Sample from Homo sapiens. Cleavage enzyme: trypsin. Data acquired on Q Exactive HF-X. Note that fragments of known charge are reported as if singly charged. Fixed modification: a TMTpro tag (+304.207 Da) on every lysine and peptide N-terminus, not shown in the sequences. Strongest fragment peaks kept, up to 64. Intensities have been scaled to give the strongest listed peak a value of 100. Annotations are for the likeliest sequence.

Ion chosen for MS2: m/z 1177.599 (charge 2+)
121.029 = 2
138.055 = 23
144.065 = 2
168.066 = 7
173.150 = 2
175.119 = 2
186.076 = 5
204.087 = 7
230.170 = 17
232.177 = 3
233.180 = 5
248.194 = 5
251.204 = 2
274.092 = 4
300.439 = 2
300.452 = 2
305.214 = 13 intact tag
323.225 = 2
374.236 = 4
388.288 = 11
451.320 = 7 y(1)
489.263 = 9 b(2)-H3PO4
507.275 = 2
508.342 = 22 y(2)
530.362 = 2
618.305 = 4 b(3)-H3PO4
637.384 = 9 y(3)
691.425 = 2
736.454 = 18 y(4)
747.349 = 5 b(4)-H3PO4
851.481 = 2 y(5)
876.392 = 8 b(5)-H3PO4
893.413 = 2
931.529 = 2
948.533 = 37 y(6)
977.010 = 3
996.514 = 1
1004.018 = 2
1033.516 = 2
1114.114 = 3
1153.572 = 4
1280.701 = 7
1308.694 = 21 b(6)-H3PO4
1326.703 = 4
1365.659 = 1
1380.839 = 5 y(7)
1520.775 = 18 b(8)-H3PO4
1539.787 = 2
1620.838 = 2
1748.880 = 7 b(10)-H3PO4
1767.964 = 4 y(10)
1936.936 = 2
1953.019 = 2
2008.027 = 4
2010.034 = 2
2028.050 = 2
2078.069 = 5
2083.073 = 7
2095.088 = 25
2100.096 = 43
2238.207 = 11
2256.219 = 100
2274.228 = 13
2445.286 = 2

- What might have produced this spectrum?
  1. S[+79.9663]DEEEKPDVEGK (almost certain)

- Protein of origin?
  Transcription elongation factor A protein-like 3 (TCEAL3, Q969E4), residues 30 to 41.

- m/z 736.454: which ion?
  Ion: y(4). m/z: 736.454. Corresponds to the last 4 residues (VEGK), charge 1+.